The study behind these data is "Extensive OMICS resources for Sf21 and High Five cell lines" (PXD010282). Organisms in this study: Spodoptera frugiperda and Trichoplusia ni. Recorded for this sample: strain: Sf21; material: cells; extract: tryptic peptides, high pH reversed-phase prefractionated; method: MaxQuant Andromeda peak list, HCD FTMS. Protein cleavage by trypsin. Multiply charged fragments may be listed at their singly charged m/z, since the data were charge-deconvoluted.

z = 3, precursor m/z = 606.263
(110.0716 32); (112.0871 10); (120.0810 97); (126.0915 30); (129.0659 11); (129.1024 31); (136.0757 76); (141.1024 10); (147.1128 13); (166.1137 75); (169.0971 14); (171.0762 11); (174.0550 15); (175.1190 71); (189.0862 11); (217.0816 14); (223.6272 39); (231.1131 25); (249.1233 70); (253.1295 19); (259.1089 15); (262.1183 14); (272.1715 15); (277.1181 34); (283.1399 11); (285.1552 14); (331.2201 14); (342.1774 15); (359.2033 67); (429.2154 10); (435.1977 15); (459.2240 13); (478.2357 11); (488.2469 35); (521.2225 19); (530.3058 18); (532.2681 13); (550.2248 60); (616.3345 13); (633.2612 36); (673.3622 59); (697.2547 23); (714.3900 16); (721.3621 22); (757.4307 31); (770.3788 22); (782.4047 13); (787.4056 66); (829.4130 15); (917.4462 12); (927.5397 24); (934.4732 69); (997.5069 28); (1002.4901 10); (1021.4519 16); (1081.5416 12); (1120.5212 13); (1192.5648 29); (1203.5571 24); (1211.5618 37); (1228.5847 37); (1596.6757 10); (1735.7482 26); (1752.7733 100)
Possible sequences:
- RYDDM[+15.9949]PPMYADDRR: 90%
Elemental formula: C75H113N23O26S2
Calculated mass: 1815.7669 Da
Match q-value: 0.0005
Source protein: RNA-binding protein 4.1 isoform X1 (LOC118275408, A0A2H1V535)
Organism: Spodoptera frugiperda
Order taken from the database: R1-D3, P6-D11
Ions assigned:
m/z 175.1190: y1
m/z 331.2201: y2
m/z 166.1137: y2 2+
m/z 223.6272: y3 2+
m/z 1120.5212: y9
m/z 435.1977: b3
m/z 550.2248: b4
m/z 697.2547: b5
m/z 1203.5571: y10-CH4SO
m/z 1596.6757: y13-CH4SO
m/z 633.2612: b5-CH4SO
m/z 112.0871: R-NH3 immonium
m/z 136.0757: Y immonium